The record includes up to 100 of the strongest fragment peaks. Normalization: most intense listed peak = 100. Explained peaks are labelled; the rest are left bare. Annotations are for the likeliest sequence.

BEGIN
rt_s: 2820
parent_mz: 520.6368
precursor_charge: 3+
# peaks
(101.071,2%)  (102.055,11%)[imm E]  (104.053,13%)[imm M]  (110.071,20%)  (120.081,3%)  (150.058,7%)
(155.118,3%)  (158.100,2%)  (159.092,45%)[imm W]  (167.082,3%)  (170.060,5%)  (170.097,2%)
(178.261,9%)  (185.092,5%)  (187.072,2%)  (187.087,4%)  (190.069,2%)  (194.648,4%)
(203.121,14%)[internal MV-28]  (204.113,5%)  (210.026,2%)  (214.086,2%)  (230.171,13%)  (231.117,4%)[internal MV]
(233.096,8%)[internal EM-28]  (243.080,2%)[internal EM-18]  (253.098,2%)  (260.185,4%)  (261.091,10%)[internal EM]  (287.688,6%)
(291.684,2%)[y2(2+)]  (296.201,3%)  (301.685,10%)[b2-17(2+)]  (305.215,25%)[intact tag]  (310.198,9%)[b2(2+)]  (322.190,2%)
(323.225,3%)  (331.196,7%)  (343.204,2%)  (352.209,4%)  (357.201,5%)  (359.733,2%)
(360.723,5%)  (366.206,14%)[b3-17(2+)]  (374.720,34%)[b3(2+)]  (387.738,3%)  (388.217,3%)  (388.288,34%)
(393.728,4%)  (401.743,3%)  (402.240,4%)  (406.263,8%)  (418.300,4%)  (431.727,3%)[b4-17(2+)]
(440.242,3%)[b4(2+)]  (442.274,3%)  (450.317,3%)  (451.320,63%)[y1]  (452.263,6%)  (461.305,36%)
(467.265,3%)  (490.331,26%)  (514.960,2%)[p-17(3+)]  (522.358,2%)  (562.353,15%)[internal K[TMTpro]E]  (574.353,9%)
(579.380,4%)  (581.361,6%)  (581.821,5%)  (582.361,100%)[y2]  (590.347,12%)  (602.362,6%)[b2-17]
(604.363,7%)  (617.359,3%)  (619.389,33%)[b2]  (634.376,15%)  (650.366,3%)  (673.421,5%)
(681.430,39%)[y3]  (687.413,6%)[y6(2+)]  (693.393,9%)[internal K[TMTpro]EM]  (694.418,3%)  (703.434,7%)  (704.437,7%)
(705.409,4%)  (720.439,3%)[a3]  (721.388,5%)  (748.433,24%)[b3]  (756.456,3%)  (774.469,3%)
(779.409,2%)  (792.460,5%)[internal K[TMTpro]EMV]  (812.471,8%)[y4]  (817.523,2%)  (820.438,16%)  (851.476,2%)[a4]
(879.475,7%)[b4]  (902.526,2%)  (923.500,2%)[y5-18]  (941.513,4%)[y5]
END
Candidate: WK[TMTpro]EMVMK[TMTpro]
Assignment confidence: very high, 99%
Modified residues: a TMTpro tag on K2 and a TMTpro tag on K7; Chemical formula: C59[13C]14H120N12[15N]4O16S2; Cleavages seen: 6 of 6; Protein's organism: Mus musculus; Precursor neutral mass: 1558.889 Da; Order taken from the database: none

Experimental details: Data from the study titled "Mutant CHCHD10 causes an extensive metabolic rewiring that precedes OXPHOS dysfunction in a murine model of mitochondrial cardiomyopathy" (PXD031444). The material is from Mus musculus. The sample: material: heart. The proteins were cleaved with trypsin. Instrument: Orbitrap Fusion Lumos (fragmentation by HCD).